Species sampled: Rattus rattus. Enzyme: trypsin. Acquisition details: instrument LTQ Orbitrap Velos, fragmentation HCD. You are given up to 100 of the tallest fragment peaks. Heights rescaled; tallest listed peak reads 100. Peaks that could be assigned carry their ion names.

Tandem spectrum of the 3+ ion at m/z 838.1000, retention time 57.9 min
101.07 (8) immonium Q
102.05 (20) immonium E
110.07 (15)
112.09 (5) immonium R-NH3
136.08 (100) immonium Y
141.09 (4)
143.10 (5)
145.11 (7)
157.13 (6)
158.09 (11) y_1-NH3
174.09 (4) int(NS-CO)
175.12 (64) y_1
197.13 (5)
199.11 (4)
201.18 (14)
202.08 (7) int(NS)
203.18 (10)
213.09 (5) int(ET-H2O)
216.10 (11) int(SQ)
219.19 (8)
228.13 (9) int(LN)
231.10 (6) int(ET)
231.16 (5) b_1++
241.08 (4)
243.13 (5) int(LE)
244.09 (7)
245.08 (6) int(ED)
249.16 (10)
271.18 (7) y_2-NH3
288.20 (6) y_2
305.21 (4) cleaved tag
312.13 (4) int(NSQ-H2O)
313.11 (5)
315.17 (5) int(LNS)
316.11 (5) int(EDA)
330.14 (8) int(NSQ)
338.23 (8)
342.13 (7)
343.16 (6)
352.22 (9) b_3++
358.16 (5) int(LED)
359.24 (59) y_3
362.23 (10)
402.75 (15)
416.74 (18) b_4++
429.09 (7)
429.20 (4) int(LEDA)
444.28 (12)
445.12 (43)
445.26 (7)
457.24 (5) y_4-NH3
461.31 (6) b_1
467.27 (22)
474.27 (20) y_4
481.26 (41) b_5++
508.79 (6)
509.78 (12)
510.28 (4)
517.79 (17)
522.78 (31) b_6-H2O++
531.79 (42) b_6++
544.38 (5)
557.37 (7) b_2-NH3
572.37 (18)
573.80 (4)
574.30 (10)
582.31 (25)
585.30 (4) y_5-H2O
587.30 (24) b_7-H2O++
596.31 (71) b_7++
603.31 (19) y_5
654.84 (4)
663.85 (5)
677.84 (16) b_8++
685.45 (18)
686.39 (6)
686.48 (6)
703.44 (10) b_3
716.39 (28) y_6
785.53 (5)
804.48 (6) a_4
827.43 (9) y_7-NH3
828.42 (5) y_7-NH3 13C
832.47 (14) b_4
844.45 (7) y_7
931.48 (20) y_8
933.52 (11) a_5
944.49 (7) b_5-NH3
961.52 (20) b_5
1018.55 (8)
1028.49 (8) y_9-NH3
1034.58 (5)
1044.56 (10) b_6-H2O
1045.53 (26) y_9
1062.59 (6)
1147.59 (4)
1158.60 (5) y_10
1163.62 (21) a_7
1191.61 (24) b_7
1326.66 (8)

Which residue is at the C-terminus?
R = arginine.

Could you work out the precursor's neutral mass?
From (m/z − 1.00728) × 3 we get 2511.278 Da.

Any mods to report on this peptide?
Yes, report an iTRAQ 8-plex tag on the N-terminus.

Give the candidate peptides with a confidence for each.
(itraq8)-RLEEETEYLNSQLEDAIR
Chance of being right: 99%

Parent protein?
Bicaudal D homolog 2 (Drosophila) (Bicd2, Q496Z1, Rattus norvegicus), residues 214 to 231.